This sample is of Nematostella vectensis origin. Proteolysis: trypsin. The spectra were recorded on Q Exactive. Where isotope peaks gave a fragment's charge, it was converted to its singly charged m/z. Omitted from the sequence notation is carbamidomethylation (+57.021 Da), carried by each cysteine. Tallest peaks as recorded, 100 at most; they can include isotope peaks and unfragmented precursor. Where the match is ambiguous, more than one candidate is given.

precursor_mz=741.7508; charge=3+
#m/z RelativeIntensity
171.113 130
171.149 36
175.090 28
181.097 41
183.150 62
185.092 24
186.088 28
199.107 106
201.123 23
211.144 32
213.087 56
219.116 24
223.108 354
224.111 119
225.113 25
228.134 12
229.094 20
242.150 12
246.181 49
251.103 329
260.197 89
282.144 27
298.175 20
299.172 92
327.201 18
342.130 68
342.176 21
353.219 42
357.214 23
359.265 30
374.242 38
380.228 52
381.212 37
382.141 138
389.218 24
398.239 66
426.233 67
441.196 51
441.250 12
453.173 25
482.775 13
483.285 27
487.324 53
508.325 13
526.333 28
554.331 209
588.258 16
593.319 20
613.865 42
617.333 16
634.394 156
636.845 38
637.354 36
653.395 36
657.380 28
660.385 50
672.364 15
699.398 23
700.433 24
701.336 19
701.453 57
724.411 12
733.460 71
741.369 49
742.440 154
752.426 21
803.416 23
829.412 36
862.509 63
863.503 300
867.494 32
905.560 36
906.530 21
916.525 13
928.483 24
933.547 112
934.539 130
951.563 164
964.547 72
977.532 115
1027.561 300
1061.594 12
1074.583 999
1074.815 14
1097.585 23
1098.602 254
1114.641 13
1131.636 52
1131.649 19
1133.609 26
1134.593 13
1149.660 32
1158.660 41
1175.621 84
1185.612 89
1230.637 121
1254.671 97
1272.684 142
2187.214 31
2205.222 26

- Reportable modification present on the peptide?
  No reportable modification.

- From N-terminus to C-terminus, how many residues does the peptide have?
  Its length is 21 residues.

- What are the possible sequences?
  1. QGLVKPISGAPTPDEVFLQVK, probability 99%

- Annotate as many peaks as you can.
  171.113 GL internal; 181.097 PT-H2O internal; 183.150 PI-CO internal; 185.092 PD-CO internal; 186.088 b2; 199.107 PT internal; 201.123 IS internal; 211.144 PI internal; 213.087 PD internal; 228.134 QV internal; 242.150 LQ internal; 246.181 y2; 282.144 b3-NH3; 298.175 PIS internal; 299.172 b3; 342.130 PDE internal; 357.214 y3-NH3; 374.242 y3; 380.228 b4-H2O; 381.212 b4-NH3; 389.218 FLQ internal; 398.239 b4; 426.233 PISGA internal; 441.196 PDEV internal; 487.324 y4; 508.325 b5-H2O; 526.333 b5; 634.394 y5; 636.845 y11++; 672.364 y12++; 733.460 y6; 862.509 y7; 863.503 b9-NH3; 933.547 b10-H2O; 934.539 b10-NH3; 951.563 b10; 977.532 y8; 1074.583 y9; 1131.649 b12-H2O; 1149.660 b12; 1175.621 y10; 1254.671 y11-H2O; 1272.684 y11

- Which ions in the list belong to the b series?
  b2, b3, b4, b5, b10 and b12.